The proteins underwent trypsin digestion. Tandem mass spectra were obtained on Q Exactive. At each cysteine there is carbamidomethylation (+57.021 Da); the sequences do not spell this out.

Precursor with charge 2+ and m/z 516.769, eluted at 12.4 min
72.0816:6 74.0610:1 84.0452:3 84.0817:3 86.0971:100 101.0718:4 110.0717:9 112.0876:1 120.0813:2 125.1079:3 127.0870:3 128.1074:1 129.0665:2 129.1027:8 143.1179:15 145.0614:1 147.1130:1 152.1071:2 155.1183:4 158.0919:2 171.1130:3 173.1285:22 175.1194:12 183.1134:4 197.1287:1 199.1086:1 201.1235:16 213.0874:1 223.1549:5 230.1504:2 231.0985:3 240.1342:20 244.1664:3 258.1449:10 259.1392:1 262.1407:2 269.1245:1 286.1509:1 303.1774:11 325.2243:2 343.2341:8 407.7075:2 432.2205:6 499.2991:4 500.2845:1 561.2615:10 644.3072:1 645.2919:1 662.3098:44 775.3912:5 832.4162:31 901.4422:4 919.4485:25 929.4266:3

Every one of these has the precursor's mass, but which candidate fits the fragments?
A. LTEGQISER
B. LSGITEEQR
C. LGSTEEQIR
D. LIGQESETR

B, LSGITEEQR. Matches among the b and y ions: 2 for A, 10 for B, 5 for C and 2 for D.

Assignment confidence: 99%
What each peak is: y1 (175.1194) | y2 (303.1774) | y3 (432.2205) | y4 (561.2615) | y5 (662.3098) | y6 (775.3912) | y7 (832.4162) | y8 (919.4485) | b2 (201.1235) | b3 (258.1449) | y1-17 (158.0919) | y2-17 (286.1509) | y7-18(2+) (407.7075) | y8-18 (901.4422) | b2-18 (183.1134) | b3-18 (240.1342) | a2 (173.1285) | a3 (230.1504) | GI-28 internal (143.1179) | SG internal (145.0614) | GI internal (171.1130) | TE-18 internal (213.0874) | TE internal (231.0985) | immonium T (74.0610) | immonium E-18 (84.0452) | immonium L/I (86.0971) | immonium Q (101.0718) | immonium R-17 (112.0876)